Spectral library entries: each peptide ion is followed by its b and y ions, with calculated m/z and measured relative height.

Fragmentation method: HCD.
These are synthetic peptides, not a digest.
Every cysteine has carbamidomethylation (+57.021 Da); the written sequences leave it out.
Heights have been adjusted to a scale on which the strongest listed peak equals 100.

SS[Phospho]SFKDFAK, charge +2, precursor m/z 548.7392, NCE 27
147.113 100 y1
218.150 22 y2
365.218 74 y3
378.208 31 y6++
421.724 18 y7++
480.245 37 y4
608.340 24 y5
755.409 39 y6
842.441 20 y7

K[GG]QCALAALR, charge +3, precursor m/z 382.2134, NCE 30
175.119 26 y1
186.106 2 b2++
215.642 2 y4++
266.121 4 b3++
272.184 2 y5++
288.203 13 y2
301.639 2 b4++
359.240 38 y3
371.204 8 b2
430.277 100 y4
531.234 16 b3
543.361 34 y5
602.271 29 b4
614.398 11 y6
715.356 4 b5
774.429 5 y7

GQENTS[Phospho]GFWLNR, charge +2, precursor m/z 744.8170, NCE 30
175.119 33 y1
186.087 74 b2
289.162 69 y2
315.130 30 b3
402.246 65 y3
429.173 10 b4
588.325 100 y4
735.394 24 y5
792.415 52 y6
959.414 25 y7
1060.461 13 y8
1174.504 21 y9
1303.547 13 y10

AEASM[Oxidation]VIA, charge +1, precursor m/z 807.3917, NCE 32
201.087 45 b2
203.139 7 y2
272.124 46 b3
359.156 30 b4
449.243 10 y4
506.192 100 b5
605.260 94 b6
718.344 11 b7

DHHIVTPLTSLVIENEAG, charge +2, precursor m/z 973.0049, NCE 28
147.076 2 y2
253.093 9 b2
276.119 4 y3
390.162 36 y4
503.236 31 b4
507.772 8 b9++
519.205 19 y5
551.288 23 b10++
602.305 47 b5
607.830 47 b11++
632.289 24 y6
657.364 100 b12++
703.352 46 b6
713.906 33 b13++
731.357 7 y7
835.449 19 b15++
844.441 2 y8
899.970 81 b16++
913.489 17 b8
915.491 3 y17++
931.473 2 y9
935.489 29 b17++
1014.537 12 b9
1032.521 2 y10
1101.569 8 b10
1214.653 19 b11
1242.658 7 y12
1313.721 48 b12
1343.705 3 y13
1426.805 15 b13
1555.858 3 y15

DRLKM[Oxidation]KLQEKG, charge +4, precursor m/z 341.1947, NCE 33
204.134 30 y2
257.161 4 b4++
272.135 100 b2
287.663 3 y5++
330.679 3 b5++
333.177 24 y3
351.711 19 y6++
364.214 2 y9+++
385.219 38 b3
386.882 2 b9+++
394.726 6 b6++
416.248 4 y10+++
425.229 10 y7++
461.235 13 y4
489.276 2 y8++
513.314 20 b4
574.320 23 y5
660.350 3 b5
702.414 4 y6

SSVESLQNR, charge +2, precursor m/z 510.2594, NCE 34
175.071 18 b2
175.119 7 y1
274.140 5 b3
289.162 9 y2
403.182 2 b4
417.220 17 y3
530.305 18 y4
617.337 87 y5
746.379 100 y6
845.448 29 y7
932.480 2 y8

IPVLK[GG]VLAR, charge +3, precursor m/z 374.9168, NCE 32
175.119 30 y1
180.124 3 y3++
211.144 13 b2
229.658 1 y4++
246.156 51 y2
310.213 23 b3
350.727 2 y5++
359.240 100 y3
407.269 8 y6++
423.297 4 b4
456.803 1 y7++
458.309 76 y4
505.329 6 y8++
665.434 3 b5
700.446 34 y5
813.531 60 y6
912.599 18 y7

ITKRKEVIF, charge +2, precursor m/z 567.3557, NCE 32
166.086 8 y1
215.139 5 b2
279.170 12 y2
378.740 4 b6++
428.274 35 b7++
484.816 100 b8++
510.814 7 y8++
627.430 4 b5
756.473 13 b6
855.541 35 b7
919.572 6 y7
968.625 7 b8
1020.620 5 y8

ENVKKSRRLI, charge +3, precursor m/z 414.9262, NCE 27
132.102 6 y1
244.093 18 b2
322.714 9 y5++
386.761 48 y6++
450.809 90 y7++
500.343 100 y8++
556.338 21 b9++
557.364 48 y9++

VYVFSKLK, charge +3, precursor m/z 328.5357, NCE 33
147.113 24 y1
260.197 51 y2
263.139 26 b2
311.700 4 y5++
388.292 26 y3
475.324 65 y4
622.392 100 y5
721.461 17 y6

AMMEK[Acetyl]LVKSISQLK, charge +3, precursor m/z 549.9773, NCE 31
147.113 3 y1
203.085 10 b2
260.197 3 y2
402.253 3 y7++
475.287 4 y4
593.382 13 y10++
630.838 2 b11++
657.903 27 y11++
675.404 9 y6
723.423 100 y12++
788.944 15 y13++
803.499 9 y7
902.567 7 y8
1015.651 5 y9
1185.757 1 y10

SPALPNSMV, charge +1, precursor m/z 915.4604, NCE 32
185.092 15 b2
249.127 4 y2
256.129 97 b3
336.159 4 y3
369.213 23 b4
450.202 4 y4
466.266 2 b5
547.254 100 y5
580.309 3 b6
660.339 10 y6
667.341 3 b7
798.381 2 b8
828.428 2 y8